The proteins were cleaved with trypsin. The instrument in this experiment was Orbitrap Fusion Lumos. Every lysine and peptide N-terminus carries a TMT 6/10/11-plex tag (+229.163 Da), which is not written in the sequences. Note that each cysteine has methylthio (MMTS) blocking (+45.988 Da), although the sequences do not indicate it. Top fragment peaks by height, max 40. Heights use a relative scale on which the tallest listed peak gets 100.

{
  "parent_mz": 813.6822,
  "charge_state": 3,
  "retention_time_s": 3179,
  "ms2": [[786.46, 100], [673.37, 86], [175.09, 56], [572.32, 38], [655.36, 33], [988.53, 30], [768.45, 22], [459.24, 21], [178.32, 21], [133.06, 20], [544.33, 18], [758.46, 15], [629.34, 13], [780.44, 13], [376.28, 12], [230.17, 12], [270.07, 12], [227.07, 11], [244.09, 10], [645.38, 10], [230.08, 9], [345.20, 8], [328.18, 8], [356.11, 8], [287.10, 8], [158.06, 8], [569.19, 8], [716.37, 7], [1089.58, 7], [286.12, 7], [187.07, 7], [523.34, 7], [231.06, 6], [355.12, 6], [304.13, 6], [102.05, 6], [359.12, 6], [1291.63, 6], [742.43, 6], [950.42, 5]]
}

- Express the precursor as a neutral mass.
  2438.025 Da [(m/z − 1.00728) × 3].

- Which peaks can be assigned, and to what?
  {"Imm-E": 102.05, "y1": 133.06, "int(GE)": 187.07, "y2-NH3": 230.08, "whole tag": 230.17, "int(DD)": 231.06, "int(DQ)": 244.09, "y3-NH3": 287.10, "y3": 304.13, "b1": 345.20, "int(QDD)": 359.12, "b2": 459.24, "a3": 544.33, "b3": 572.32, "a4": 645.38, "b4-H2O": 655.36, "b4": 673.37, "a5": 758.46, "b5-H2O": 768.45, "b5": 786.46, "b6": 988.53, "b7": 1089.58, "b9": 1291.63}

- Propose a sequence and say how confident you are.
  DNLTLW(ox)TSDQQDDDGGEGNN (0.90)

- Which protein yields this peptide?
  14-3-3 protein gamma (Ywhag, P61982), residues 228 to 247.

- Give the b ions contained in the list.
  b1, b2, b3, b4, b5, b6, b7 and b9.